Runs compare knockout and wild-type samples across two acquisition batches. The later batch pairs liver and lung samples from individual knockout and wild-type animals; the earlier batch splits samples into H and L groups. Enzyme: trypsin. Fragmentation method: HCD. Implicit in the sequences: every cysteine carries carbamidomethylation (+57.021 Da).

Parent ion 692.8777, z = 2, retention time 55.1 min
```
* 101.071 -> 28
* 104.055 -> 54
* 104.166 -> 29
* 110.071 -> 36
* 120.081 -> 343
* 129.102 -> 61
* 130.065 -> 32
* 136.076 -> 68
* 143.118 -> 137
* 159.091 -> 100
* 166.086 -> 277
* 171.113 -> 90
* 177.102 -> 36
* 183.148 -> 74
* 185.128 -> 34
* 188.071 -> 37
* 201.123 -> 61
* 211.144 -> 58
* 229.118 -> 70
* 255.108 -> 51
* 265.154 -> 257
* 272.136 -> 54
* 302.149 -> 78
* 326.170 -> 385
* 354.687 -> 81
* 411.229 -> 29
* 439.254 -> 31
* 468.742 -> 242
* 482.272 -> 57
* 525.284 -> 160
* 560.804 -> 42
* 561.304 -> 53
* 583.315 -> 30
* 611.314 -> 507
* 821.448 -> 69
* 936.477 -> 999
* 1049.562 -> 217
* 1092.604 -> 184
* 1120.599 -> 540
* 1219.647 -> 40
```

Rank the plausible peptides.
* DRPIEPLDLAVF - very strong

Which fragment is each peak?
F immonium (120.081), internal AV-CO (143.118), y1 (166.086), internal AV (171.113), internal PI-CO (183.148), internal LA (185.128), internal LD-CO (201.123), internal PI (211.144), internal LD (229.118), b2-NH3 (255.108), y2 (265.154), b2 (272.136), internal PLD (326.170), b6²⁺ (354.687), b7²⁺ (411.229), internal PLDL (439.254), b8²⁺ (468.742), b4 (482.272), b9²⁺ (525.284), b10²⁺ (560.804), b10²⁺ isotope (561.304), a5 (583.315), b5 (611.314), b7 (821.448), b8 (936.477), b9 (1049.562), a10 (1092.604), b10 (1120.599)

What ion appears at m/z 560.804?
Identity of m/z 560.804: b10²⁺ - the first 10 residues (DRPIEPLDLA), charge 2+.

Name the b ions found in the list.
b2, b4, b5, b6, b7, b8, b9 and b10.